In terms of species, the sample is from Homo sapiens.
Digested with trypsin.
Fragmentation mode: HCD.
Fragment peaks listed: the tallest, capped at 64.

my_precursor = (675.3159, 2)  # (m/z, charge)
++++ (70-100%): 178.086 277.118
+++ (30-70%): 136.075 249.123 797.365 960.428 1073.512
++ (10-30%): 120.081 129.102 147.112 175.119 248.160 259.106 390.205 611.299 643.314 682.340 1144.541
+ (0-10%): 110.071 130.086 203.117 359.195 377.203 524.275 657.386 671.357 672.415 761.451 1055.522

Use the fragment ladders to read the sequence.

The 2+ precursor at m/z 675.3159 corresponds to a neutral mass of 1348.617 Da.

y ions: C-terminus first, starting mass water plus a proton (19.018):
y1 147.112: +128.094 = K
y2 248.160: +101.048 = T
y3 377.203: +129.043 = E
y4 524.275: +147.072 = F
y5 611.299: +87.024 = S
y6 682.340: +71.041 = A
y7 797.365: +115.025 = D
y8 960.428: +163.063 = Y
y9 1073.512: +113.084 = L/I
y10 1144.541: +71.029 = A
The gap from the last y ion to the whole peptide (MH+) is 205.08, which corresponds to Y with the terminal +42.01

Series: b; read from: N-terminus; start: a proton (1.007):
b2 277.118: +276.111 = possibly E + F
b3 390.205: +113.087 = L/I

Matched to [+42.0106]-YALYDASFETK, 1348.619 Da calc. The steps do not tell L from I, so the letters chosen there are not shown by the ladders.

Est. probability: 0.99
Identified fragments:
147.112  y1
248.160  y2
377.203  y3
524.275  y4
611.299  y5
682.340  y6
797.365  y7
960.428  y8
1073.512  y9
1144.541  y10
277.118  b2
390.205  b3
129.102  y1-H2O
130.086  y1-NH3
359.195  y3-H2O
259.106  b2-H2O
178.086  a1
249.123  a2
120.081  imm F
136.075  imm Y